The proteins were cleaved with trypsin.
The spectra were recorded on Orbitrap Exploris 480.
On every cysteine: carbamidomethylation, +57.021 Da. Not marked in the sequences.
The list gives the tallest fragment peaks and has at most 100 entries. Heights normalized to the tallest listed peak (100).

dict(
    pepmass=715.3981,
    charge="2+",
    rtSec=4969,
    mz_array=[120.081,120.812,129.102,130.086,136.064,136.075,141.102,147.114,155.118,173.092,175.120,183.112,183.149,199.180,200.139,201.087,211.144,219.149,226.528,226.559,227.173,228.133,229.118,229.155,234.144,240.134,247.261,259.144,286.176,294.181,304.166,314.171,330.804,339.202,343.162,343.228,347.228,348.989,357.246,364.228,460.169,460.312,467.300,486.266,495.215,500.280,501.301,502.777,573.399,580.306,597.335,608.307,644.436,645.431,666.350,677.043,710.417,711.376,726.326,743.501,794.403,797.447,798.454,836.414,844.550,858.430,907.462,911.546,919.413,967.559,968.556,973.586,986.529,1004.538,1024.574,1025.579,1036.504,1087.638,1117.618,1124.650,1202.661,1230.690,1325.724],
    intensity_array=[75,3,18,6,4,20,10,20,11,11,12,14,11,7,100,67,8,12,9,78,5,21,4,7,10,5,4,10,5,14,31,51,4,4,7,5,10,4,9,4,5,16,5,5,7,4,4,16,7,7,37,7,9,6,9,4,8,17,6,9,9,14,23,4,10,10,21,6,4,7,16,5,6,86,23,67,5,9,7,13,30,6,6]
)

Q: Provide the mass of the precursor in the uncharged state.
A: Mass (neutral) 1428.782 Da, computed as (m/z − 1.00728) × 2.

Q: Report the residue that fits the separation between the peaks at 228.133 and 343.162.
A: The spacing of 115.029 matches aspartate (D), whose residue mass is 115.027.

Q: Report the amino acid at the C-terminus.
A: K, lysine.

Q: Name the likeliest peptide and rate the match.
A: NIDNETVAILLSK
Estimated confidence: 0.99

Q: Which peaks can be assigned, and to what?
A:
- y1, 147.114
- y2, 234.144
- y3, 347.228
- y4, 460.312
- y5, 573.399
- y6, 644.436
- y7, 743.501
- y8, 844.550
- y9, 973.586
- y10, 1087.638
- y11, 1202.661
- b2, 228.133
- b3, 343.162
- y1-18, 129.102
- y1-17, 130.086
- a2, 200.139
- internal DNET, 460.169
Likely interfering peptide: VGFVGGLSIPPVER [z=2] - y1 175.120, b3 304.166, y4 500.280, y5 597.335, y6 710.417, y7 797.447, y9 967.559, y10 1024.574